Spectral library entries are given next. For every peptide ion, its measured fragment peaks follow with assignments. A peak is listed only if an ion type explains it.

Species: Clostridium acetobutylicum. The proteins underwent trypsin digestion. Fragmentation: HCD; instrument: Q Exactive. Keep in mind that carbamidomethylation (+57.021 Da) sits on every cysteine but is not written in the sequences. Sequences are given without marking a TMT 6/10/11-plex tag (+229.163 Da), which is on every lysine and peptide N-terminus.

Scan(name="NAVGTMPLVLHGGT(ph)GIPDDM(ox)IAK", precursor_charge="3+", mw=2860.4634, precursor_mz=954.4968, mz_values=[110.070, 183.146, 195.085, 211.141, 223.152, 230.167, 251.147, 310.208, 344.208, 376.271, 415.244, 447.306, 514.312, 517.766, 560.387, 571.335, 643.425, 654.365, 672.378, 681.881, 707.421, 710.393, 738.900, 758.454, 769.884, 775.421, 780.420, 803.417, 808.932, 822.450, 857.916, 865.473, 873.471, 914.004, 914.456, 921.823, 933.149, 948.477, 970.527, 1013.551, 1016.515, 1034.525, 1112.618, 1140.633, 1204.627, 1225.700, 1362.747, 1401.704], intensity_values=[69, 8, 5, 12, 7, 30, 6, 7, 12, 46, 24, 36, 27, 14, 12, 8, 16, 8, 23, 23, 13, 28, 16, 12, 11, 6, 51, 58, 41, 8, 8, 45, 9, 11, 26, 71, 18, 6, 100, 25, 6, 91, 38, 13, 12, 44, 6, 12], assignment=["H immonium", "internal PL-CO", "internal HG", "internal PL", "internal LH-CO", "intact tag", "internal LH", "internal PLV", "b1", "y1", "b2", "y2", "b3", "y7^2", "y3", "b4", "y4-CH4SO", "b5-H2O", "b5", "b11^2", "y4", "b12^2", "b13^2", "y5-CH4SO", "y13-H3PO4^2", "a6", "b14-H3PO4^2", "b6", "b15-H3PO4^2", "y5", "b15^2", "b16-H3PO4^2", "y6-CH4SO", "b17-H3PO4^2", "b16^2", "p-H3PO4^3", "p-CH4SO^3", "p-H2O^3", "y7-CH4SO", "b8", "y7-H2O", "y7", "b9", "y9-CH4SO", "y9", "b10", "b11", "y12-H3PO4"])
Confidence in the match: 99%